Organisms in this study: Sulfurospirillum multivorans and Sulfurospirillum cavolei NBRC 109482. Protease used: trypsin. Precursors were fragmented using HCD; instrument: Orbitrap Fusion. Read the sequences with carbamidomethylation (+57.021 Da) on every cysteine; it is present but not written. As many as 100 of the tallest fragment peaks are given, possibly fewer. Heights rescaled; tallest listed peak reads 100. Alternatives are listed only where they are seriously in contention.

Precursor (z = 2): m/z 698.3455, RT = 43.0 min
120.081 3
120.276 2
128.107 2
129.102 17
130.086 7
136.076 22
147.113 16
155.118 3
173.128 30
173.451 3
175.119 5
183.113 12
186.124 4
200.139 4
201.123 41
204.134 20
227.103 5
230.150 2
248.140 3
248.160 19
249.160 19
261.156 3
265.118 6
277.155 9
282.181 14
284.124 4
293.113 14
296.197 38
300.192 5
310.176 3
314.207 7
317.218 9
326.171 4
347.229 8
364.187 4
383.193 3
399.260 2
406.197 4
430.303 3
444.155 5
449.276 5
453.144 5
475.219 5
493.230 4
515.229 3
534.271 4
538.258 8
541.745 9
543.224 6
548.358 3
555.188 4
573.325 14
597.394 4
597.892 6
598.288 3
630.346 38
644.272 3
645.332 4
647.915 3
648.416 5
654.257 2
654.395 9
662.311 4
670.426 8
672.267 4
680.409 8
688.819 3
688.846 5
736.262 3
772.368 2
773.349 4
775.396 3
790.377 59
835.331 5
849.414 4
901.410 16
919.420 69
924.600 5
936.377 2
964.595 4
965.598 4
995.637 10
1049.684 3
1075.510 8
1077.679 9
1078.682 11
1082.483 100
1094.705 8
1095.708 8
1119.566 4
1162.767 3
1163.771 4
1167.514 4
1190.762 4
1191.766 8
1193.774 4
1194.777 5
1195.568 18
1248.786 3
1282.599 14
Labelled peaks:
ion	m/z
y1 +K	147.113
y2 +T	248.160
y3 +V	347.229
y5 +PE	573.325
y6 +G	630.346
y7 +C	790.377
y8 +E	919.420
y9 +Y	1082.483
y9 2+	541.745
y10 +I	1195.568
y10 2+	598.288
y11 +S	1282.599
b2 +LS	201.123
b3 +I	314.207
y1-H2O	129.102
y1-NH3	130.086
y2-H2O	230.150
y7-H2O	772.368
y7-NH3	773.349
y8-H2O	901.410
b2-H2O	183.113
b3-H2O	296.197
a2	173.128
int PE	227.103
int IY-CO	249.160
int YE-CO	265.118
int IY	277.155
int GPE	284.124
int YE	293.113
int PEV	326.171
int SIY	364.187
int GPEV	383.193
int IYE	406.197
int ECGP	444.155
int YEC	453.144
int SIYE	493.230
immonium Y	136.076
Likeliest peptide: LSIYECGPEVTK (very high)
PTMs: only the fixed ones
Molecular formula: C61H98N14O21S
Error: +0.9 ppm
Intensity explained: 67%
Neutral mass: 1394.676 Da
Apparently also in the isolation window: VTVVAARPGIIIGK, 2+, precursor 697.45. Ions: y2 204.134, b3 300.192, y3 317.218, b4 399.260, y4 430.303, y9 924.600, b10 964.595, y10 995.637, b11 1077.679, y11 1094.705, b12 1190.762, y12 1193.774